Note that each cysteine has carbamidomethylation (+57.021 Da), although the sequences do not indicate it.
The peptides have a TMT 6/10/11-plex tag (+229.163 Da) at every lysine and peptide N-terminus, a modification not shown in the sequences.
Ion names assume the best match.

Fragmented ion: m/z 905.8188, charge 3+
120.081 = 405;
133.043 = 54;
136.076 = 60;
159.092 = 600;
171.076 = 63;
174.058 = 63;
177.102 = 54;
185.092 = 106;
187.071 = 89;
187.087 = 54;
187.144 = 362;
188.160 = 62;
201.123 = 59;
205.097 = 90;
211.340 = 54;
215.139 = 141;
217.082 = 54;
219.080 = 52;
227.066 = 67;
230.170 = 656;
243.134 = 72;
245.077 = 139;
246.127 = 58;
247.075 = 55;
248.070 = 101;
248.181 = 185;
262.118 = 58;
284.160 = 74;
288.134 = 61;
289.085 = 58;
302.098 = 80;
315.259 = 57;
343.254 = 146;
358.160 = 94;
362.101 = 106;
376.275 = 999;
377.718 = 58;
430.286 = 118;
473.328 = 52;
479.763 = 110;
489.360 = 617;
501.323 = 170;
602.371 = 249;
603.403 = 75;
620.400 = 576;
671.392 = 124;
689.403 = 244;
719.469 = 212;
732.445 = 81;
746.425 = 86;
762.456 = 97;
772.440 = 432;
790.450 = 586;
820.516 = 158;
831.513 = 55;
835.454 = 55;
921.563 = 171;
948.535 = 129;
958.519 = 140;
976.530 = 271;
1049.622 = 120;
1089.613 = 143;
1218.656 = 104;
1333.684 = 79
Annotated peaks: 376.28 (y1 +K), 489.36 (y2 +L), 620.40 (y3 +M), 719.47 (y4 +V), 820.52 (y5 +T), 921.56 (y6 +T), 1049.62 (y8 +GA), 343.25 (b1 +L), 430.29 (b2 +S), 501.32 (b3 +A), 602.37 (b4 +T), 689.40 (b5 +S), 790.45 (b6 +T), 976.53 (b7 +W), 1089.61 (b8 +L), 1218.66 (b9 +E), 1333.68 (b10 +D), 671.39 (b5-H2O), 772.44 (b6-H2O), 958.52 (b7-H2O), 315.26 (a1), 473.33 (a3), 762.46 (a6), 948.54 (a7), 177.10 (internal GF-CO), 187.07 (internal EG), 201.12 (internal TV), 205.10 (internal GF), 215.14 (internal LE-CO), 217.08 (internal ED-CO), 227.07 (internal ED-H2O), 243.13 (internal LE), 245.08 (internal ED), 262.12 (internal GFG), 288.13 (internal TW), 302.10 (internal DEG), 358.16 (internal LED), 120.08 (immonium F), 159.09 (immonium W), 230.17 (cleaved tag)
ID: LSATSTWLEDEGFGATTVMLK 99%
PTMs: only the fixed ones | Theoretical neutral mass: 2714.4243 Da | Precursor error: +3.8 ppm | From protein: Hypoxia up-regulated protein 1 (Hyou1, Q9JKR6) | Protein's organism: Mus musculus | Observed mass: 2714.435 Da | Residues the ladder does not order: E11-F13, G14-A15

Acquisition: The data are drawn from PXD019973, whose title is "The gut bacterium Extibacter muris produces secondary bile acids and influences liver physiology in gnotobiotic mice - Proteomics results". The sample material stems from Mus musculus. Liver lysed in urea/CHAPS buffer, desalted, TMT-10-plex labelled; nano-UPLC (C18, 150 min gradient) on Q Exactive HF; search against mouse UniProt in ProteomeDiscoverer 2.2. Experimental condition: material: liver. Proteolysis: trypsin. These spectra were measured on Q Exactive HF.